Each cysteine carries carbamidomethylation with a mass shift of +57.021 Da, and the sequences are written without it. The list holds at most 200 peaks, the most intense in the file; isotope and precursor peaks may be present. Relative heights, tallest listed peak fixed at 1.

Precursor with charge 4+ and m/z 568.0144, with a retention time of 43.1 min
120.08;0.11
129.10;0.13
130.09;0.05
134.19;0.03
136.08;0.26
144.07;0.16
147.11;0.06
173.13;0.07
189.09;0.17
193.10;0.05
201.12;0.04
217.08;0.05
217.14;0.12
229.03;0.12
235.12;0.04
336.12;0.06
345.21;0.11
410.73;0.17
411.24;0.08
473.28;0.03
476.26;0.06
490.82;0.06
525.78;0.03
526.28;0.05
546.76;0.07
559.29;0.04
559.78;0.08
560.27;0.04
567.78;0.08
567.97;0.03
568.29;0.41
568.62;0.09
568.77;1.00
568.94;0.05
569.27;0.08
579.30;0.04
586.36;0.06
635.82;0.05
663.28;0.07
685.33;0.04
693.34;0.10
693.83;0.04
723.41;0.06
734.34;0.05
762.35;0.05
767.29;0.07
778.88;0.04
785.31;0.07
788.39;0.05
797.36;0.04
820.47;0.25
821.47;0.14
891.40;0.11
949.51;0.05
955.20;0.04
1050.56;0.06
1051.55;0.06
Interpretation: DTENHTSVDGYTEPHIQPTK
Match confidence: high
Calculated monoisotopic mass: 2268.0295 Da
Explained intensity: 37%
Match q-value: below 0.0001
Protein match: Serine/threonine-protein kinase MARK1 (MARK1, Q9P0L2)
Protein's organism: Homo sapiens
Neutral mass: 2268.028 Da
Order taken from the database: D1-T2, E3-S7, G10-Y11, P18-T19
Interpreted peaks: 129.10 (y1-H2O) | 130.09 (y1-NH3) | 136.08 (imm. Y) | 147.11 (y1) | 189.09 (a2) | 217.08 (b2) | 345.21 (y3) | 410.73 (y7++) | 411.24 (y7++ M+1) | 473.28 (y4) | 476.26 (internal PHIQ) | 525.78 (y9++) | 586.36 (y5) | 635.82 (y11++) | 693.34 (y12++) | 723.41 (y6) | 767.29 (b7-H2O) | 785.31 (b7) | 820.47 (y7) | 821.47 (y7 M+1) | 949.51 (y8) | 1050.56 (y9)

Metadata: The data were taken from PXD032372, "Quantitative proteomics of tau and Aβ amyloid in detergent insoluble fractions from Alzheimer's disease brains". Taxonomy: Homo sapiens. Protease for the digest: trypsin. Measured on Orbitrap Eclipse (HCD).